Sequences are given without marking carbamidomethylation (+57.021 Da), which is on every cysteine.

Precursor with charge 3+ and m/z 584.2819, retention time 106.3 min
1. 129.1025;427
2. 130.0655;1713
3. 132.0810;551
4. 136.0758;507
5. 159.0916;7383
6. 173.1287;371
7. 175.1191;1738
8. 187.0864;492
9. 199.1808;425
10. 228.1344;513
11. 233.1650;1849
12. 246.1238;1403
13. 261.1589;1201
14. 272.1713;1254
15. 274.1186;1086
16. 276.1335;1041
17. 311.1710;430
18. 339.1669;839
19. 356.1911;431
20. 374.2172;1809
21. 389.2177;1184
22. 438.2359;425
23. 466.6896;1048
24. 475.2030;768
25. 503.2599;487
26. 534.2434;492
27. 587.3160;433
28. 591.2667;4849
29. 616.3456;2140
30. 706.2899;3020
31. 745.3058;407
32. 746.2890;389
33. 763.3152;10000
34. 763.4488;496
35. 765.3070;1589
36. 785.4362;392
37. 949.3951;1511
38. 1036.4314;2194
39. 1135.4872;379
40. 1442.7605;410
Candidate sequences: {"IFQAGVVSWGDGCAQR": "99%"}
Mods: only the fixed ones; Formula: C76H115N23O23S; Theoretical neutral mass: 1749.8257 Da; Mass error: -1.0 ppm; Backbone bonds with an ion: 11 of 15; Source protein: Suppressor of tumorigenicity 14 protein (ST14, Q9Y5Y6); Species: Homo sapiens; Neutral mass: 1749.824 Da
Peaks accounted for: [(175.1191, "y1"), (374.2172, "y3"), (534.2434, "y4"), (591.2667, "y5"), (706.2899, "y6"), (763.3152, "y7"), (949.3951, "y8"), (475.2030, "y8++"), (1036.4314, "y9"), (1135.4872, "y10"), (261.1589, "b2"), (389.2177, "b3"), (616.3456, "b6"), (745.3058, "y7-H2O"), (746.2890, "y7-NH3"), (466.6896, "y8-NH3++"), (233.1650, "a2"), (228.1344, "internal-AGV"), (246.1238, "internal-SW-CO"), (274.1186, "internal-SW"), (276.1335, "internal-FQ"), (356.1911, "internal-QAGV"), (159.0916, "imm(W)")]

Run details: Species sampled: Homo sapiens. Sample conditions: strain: OVCAR3; material: exosomes from cell culture; health: epithelial ovarian cancer; method: Q Exactive LC-MS/MS. Enzyme: trypsin. Fragmented using HCD.